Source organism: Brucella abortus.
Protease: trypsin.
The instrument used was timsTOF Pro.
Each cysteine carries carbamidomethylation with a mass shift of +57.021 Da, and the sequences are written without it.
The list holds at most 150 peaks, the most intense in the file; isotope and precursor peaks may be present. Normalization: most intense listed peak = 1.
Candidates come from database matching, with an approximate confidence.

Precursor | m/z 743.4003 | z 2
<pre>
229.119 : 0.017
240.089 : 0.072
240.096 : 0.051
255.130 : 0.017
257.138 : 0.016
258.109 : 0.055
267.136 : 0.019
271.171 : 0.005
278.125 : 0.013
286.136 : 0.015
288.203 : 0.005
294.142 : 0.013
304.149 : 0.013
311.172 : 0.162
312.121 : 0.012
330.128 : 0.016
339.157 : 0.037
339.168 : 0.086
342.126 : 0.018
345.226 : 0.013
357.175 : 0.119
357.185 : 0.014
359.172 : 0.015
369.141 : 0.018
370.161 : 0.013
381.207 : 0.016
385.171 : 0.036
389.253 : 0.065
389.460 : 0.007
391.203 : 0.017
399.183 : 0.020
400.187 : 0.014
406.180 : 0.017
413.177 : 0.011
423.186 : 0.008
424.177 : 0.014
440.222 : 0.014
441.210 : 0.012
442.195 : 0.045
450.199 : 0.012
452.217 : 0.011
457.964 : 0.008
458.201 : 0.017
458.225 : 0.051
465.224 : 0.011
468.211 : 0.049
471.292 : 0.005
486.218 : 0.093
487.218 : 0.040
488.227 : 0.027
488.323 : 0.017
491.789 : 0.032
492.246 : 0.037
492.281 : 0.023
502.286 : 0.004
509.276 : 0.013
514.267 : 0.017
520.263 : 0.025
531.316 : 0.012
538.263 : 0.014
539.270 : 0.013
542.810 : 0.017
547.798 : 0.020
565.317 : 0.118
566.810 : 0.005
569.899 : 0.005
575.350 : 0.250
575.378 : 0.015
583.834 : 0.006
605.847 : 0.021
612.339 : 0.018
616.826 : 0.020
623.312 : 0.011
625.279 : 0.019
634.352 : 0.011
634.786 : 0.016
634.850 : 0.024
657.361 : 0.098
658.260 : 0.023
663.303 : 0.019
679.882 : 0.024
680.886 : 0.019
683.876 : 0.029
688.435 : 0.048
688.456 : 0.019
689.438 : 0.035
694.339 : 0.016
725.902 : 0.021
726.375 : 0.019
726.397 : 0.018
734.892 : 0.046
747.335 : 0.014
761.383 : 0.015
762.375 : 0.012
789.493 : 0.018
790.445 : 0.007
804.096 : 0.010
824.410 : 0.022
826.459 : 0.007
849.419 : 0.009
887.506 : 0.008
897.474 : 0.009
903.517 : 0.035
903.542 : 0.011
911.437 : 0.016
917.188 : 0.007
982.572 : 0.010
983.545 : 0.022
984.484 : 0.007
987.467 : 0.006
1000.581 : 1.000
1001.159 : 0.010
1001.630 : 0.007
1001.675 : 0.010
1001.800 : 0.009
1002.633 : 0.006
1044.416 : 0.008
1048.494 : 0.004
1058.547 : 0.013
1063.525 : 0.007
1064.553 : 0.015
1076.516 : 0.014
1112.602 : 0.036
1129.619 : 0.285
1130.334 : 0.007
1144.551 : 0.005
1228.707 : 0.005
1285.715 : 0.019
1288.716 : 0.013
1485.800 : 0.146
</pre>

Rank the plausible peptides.
EAGVEPNTLSVTLR (0.99)

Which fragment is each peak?
| m/z | ion |
|---|---|
| 1000.581 | y9 |
| 1129.619 | y10 |
| 575.350 | y5 |
| 1485.800 | p |
| 357.175 | b4 |
| 565.317 | y10^2 |
| 486.218 | b5 |
| 339.168 | b4-18 |
| 389.253 | y3 |
| 258.109 | b3 |
| 240.096 | b3-18 |
| 458.225 | a5 |
| 468.211 | b5-18 |
| 688.435 | y6 |
| 734.892 | p-17^2 |
| 442.195 | EPNT internal |
| 487.218 | b5 13C |
| 1112.602 | y10-17 |
| 689.438 | y6 13C |
| 903.517 | y8 |
| 491.789 | y9-18^2 |
| 634.850 | y12-17^2 |
| 492.281 | y9-17^2 |
| 983.545 | y9-17 |
| 605.847 | y11-18^2 |
| 1285.715 | y12 |
| 612.339 | PNTLSV internal |
| 789.493 | y7 |
| 229.119 | VE internal |
| 488.323 | y4 |
| 911.437 | b9 |
| 634.352 | y12-18^2 |
| 982.572 | y9-18 |
| 288.203 | y2 |
| 1228.707 | y11 |
| 471.292 | y4-17 |